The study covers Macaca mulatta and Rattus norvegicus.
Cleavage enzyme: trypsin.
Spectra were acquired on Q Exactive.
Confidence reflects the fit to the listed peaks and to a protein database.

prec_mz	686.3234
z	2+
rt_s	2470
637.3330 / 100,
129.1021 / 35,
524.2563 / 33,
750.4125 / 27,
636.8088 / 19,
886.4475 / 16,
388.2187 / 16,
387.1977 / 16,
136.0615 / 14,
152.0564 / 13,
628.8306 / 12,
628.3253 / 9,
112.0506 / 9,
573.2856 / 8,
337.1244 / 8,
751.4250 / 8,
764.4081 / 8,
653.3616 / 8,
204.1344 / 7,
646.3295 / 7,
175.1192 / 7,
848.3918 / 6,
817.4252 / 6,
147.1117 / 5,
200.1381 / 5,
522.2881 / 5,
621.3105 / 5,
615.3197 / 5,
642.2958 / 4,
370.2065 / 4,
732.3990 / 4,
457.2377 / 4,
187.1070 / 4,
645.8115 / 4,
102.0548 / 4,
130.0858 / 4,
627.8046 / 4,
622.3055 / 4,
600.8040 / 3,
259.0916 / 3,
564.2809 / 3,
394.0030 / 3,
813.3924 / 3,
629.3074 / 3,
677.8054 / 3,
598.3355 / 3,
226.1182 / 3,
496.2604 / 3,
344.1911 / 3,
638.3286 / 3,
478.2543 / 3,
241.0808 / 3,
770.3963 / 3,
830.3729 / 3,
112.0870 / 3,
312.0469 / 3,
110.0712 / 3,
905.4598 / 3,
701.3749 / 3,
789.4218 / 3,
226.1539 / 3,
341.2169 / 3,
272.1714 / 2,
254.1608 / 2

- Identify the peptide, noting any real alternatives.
  TERHPPVS(ph)PSGK
Confidence: 99%

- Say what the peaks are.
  {"102.05": "imm E", "110.07": "imm H", "112.09": "imm R-17", "129.10": "y1-18", "130.09": "y1-17", "147.11": "y1", "187.11": "y2-17", "204.13": "y2", "370.21": "y4-18", "387.20": "b3", "388.22": "y4", "457.24": "y5-98", "496.26": "a4", "522.29": "y10-98(2+)", "524.26": "b4", "564.28": "b11-98(2+)", "621.31": "b5", "637.33": "prec-98(2+)", "653.36": "y7-98", "677.81": "prec-17(2+)", "750.41": "y8-98", "817.43": "b7", "830.37": "y8-18", "848.39": "y8", "886.45": "b8-98"}

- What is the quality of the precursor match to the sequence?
  Against the calculated m/z of 686.3245, the error is -1.6 ppm.

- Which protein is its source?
  Ankyrin 2 (ANK2, F7H4E8, Macaca mulatta), residues 1894 to 1905; number of other genes with the same peptide: 1.

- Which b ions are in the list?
  b3, b4, b5 and b7.

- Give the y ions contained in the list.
  y1, y2, y4 and y8.